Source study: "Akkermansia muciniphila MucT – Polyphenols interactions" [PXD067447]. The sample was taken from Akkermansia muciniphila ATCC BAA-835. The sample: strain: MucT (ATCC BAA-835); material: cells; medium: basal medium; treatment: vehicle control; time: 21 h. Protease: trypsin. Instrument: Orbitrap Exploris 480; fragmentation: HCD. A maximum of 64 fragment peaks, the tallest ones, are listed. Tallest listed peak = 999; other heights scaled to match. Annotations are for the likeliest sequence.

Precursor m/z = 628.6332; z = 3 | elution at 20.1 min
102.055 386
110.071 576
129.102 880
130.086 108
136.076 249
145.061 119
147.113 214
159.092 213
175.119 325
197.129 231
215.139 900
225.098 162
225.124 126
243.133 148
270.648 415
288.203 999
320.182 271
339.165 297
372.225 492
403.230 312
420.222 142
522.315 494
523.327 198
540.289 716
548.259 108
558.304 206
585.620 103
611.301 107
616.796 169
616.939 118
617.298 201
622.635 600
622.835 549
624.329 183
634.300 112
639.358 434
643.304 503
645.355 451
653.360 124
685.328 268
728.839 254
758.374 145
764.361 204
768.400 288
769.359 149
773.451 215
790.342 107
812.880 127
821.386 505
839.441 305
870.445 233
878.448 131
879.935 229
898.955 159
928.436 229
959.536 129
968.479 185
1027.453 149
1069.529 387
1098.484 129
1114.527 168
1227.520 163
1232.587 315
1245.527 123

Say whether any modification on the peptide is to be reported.
No, nothing to report.

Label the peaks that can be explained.
102.055 (a1) | 110.071 (imm(H)) | 136.076 (imm(Y)) | 175.119 (y1) | 215.139 (a2) | 225.098 (internal SH) | 225.124 (b2-H2O) | 243.133 (b2) | 270.648 (y4²⁺) | 288.203 (y2) | 320.182 (y5²⁺) | 339.165 (b3-H2O) | 403.230 (y3) | 420.222 (y7²⁺) | 540.289 (y4) | 585.620 (y15³⁺) | 616.796 (y10²⁺) | 617.298 (y10²⁺+i) | 622.635 (precursor-H2O³⁺) | 634.300 (b6-H2O) | 639.358 (y5) | 685.328 (y11²⁺) | 728.839 (y12²⁺) | 764.361 (y13²⁺) | 768.400 (y6) | 790.342 (b14-NH3²⁺) | 821.386 (y14²⁺) | 839.441 (y7) | 968.479 (y8) | 1027.453 (b9-H2O) | 1069.529 (y9) | 1098.484 (b10-H2O) | 1227.520 (b11-H2O) | 1232.587 (y10) | 1245.527 (b11)

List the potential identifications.
ELNASHYTEAEVHDLR - 0.99